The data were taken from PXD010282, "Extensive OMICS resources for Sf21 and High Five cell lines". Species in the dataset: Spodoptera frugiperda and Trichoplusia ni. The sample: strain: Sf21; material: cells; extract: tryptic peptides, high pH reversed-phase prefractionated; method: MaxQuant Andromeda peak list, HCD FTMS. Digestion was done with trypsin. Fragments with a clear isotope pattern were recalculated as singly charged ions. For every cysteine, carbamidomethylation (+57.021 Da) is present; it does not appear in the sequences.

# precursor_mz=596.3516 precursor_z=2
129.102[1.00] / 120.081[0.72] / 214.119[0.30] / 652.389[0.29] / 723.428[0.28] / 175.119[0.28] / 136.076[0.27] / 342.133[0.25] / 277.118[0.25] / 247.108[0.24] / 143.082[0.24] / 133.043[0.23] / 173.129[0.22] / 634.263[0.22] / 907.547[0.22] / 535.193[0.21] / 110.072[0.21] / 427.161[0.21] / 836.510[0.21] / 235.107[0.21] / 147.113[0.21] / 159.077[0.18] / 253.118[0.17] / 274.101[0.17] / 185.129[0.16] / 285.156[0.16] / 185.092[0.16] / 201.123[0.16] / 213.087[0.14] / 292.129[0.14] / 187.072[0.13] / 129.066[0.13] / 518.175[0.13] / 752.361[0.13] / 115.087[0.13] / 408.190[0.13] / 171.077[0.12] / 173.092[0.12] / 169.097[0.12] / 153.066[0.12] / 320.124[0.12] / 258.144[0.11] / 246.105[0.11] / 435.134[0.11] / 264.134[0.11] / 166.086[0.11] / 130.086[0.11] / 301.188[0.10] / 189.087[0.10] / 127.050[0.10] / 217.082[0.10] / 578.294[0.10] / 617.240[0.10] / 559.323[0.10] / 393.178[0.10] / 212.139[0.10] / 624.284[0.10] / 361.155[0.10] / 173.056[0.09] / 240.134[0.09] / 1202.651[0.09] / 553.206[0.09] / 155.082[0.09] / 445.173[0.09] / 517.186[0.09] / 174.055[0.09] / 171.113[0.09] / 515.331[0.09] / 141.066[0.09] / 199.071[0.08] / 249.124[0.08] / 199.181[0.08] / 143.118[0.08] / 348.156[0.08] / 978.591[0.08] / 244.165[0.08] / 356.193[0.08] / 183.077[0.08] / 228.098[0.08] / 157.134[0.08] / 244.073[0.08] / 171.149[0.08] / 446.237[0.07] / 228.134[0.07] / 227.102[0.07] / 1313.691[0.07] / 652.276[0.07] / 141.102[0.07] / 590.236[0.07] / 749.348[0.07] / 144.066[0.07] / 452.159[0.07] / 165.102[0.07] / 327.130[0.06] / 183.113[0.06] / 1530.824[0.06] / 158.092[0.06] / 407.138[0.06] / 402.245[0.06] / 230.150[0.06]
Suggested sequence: AAAAALAHLVQR
ID confidence: firm, 99%
Chemical formula: C52H90N18O14 | Monoisotopic mass: 1190.6884 Da | Mass error: +0.2 ppm | Share of listed intensity explained: 19% | Bonds covered: 9 of 11 | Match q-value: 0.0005
Explained peaks:
214.119 b3
652.389 y5
723.428 y6
175.119 y1
143.082 b2
907.547 y8
110.072 H immonium
836.510 y7
285.156 b4
115.087 a2
515.331 y4
978.591 y9
356.193 b5
158.092 y1-NH3
402.245 y3